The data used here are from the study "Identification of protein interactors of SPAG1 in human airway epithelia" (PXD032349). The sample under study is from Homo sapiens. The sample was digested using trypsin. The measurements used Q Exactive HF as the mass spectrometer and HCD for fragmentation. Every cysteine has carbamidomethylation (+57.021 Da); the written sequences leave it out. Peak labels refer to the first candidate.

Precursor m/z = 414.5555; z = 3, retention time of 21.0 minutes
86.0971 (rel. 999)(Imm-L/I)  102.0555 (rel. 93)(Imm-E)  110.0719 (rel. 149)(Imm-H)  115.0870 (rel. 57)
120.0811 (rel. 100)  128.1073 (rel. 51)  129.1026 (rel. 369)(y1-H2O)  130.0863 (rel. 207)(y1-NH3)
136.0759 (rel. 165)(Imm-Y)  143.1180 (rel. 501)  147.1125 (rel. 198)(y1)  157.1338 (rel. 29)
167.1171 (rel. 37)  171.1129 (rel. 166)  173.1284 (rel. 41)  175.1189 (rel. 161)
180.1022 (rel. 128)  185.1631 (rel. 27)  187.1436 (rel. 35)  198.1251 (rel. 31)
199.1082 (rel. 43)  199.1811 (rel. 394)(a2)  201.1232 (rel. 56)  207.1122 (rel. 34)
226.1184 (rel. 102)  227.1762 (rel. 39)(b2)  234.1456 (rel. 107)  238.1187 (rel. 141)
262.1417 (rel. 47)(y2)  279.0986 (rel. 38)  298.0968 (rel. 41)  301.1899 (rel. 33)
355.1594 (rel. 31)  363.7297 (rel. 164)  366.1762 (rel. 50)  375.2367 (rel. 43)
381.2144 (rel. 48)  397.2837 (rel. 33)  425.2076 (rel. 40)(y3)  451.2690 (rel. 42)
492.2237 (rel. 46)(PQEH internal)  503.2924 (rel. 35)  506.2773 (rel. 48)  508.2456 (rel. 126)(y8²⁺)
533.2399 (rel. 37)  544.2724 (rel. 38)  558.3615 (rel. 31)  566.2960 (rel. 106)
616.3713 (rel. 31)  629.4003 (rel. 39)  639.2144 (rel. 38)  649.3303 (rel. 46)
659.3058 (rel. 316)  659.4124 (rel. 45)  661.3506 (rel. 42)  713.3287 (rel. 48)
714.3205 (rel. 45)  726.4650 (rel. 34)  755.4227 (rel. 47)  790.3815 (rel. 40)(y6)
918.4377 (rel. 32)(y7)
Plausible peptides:
1. LLPQEHVYDK [99%]
Mods: none
Molecular formula: C57H88N14O17
Calculated mass: 1240.6452 Da
Precursor mass error: -0.4 ppm
Bond coverage: 6 of 9
Protein: BBSome complex member BBS5 (BBS5, Q8N3I7)
Position in protein: 154-163
Precursor neutral mass: 1240.645 Da